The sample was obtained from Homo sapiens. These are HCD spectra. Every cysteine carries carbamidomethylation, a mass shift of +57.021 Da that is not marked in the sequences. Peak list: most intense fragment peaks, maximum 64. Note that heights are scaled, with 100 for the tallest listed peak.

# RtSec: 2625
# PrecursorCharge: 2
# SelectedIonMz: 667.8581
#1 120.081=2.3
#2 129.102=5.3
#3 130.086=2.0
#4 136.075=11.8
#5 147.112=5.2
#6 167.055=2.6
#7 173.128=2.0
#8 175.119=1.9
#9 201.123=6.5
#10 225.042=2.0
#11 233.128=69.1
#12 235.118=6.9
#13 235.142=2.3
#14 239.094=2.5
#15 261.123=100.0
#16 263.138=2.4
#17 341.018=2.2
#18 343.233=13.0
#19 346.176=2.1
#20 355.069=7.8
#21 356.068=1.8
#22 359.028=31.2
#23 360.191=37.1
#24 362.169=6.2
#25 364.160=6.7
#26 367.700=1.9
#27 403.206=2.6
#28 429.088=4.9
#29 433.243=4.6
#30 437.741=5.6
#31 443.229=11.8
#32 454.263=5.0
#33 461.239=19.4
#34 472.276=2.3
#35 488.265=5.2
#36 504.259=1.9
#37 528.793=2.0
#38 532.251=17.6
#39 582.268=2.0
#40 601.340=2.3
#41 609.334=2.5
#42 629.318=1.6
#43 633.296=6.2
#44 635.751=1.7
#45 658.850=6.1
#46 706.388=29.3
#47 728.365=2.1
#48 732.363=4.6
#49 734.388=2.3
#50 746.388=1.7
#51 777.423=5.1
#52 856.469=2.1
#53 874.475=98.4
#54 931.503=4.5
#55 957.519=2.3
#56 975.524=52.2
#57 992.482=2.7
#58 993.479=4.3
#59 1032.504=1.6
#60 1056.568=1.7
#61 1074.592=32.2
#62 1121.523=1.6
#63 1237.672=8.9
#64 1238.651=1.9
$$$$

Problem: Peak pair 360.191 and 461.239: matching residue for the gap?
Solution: The match is threonine (T): gap 101.048, residue mass 101.048.

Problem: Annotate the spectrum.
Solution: {"y1 +K": 147.112, "y3 +PV": 343.233, "y4 +E": 472.276, "y5 +H": 609.334, "y6 +P": 706.388, "y7 +A": 777.423, "y8 +P": 874.475, "y8^2": 437.741, "y9 +T": 975.524, "y9^2": 488.265, "y10 +V": 1074.592, "b2 +PY": 261.123, "b3 +V": 360.191, "b4 +T": 461.239, "b9": 992.482, "y1-H2O": 129.102, "y1-NH3": 130.086, "y4-H2O": 454.263, "y8-H2O": 856.469, "y9-H2O": 957.519, "y10-H2O^2": 528.793, "b4-H2O": 443.229, "a2": 233.128, "a4": 433.243, "precursor-H2O^2": 658.850, "internal-VT-CO": 173.128, "internal-VT": 201.123, "internal-PH": 235.118, "internal-YV-CO": 235.142, "internal-YV": 263.138, "internal-PHE": 364.160, "internal-PAPH": 403.206, "internal-PAPHE": 532.251, "immonium Y": 136.075}

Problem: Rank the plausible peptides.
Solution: PYVTPAPHEPVK
How sure: 0.99

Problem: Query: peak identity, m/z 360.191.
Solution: What appears at m/z 360.191 is b3, namely the first 3 residues (PYV), charge 1+.